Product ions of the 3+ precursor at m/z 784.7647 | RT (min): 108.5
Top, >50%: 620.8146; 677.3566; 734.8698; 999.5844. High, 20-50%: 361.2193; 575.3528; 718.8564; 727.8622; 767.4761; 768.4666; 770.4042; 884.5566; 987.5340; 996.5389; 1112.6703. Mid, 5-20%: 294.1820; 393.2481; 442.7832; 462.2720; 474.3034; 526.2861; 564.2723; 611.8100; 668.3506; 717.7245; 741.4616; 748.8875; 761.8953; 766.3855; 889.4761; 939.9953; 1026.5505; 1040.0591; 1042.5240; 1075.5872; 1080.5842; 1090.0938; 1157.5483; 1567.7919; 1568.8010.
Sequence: THEAPLSLDYLLDVPLTISVR, probable, 90%
Mods: none
Backbone bonds with an ion: 9 of 20
Neutral mass: 2351.272 Da
Residues whose order the peaks leave open: T1-Y10, P15-L16, V20-R21
Assignments: 361.2193 y3; 474.3034 y4; 575.3528 y5; 393.2481 y7^2; 884.5566 y8; 442.7832 y8^2; 999.5844 y9; 1112.6703 y10; 564.2723 b10^2; 620.8146 b11^2; 677.3566 b12^2; 734.8698 b13^2; 1567.7919 b14; 889.4761 b16^2; 939.9953 b17^2; 996.5389 b18^2; 1040.0591 b19^2; 767.4761 y7-H2O; 768.4666 y7-NH3; 611.8100 b11-H2O^2; 668.3506 b12-H2O^2; 987.5340 b18-H2O^2; 1080.5842 b20-H2O^2; 526.2861 internal PLSLD; 1568.8010 b14 13C

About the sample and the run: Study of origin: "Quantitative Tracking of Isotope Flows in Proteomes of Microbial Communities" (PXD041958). Recorded for this sample: organism: acid mine drainage microbial community; material: biofilm; time: time point 0; setting: laboratory bioreactor, 40 °C, aerobic. Digestion: trypsin. Note that the data were acquired on LTQ Orbitrap Velos with CID fragmentation.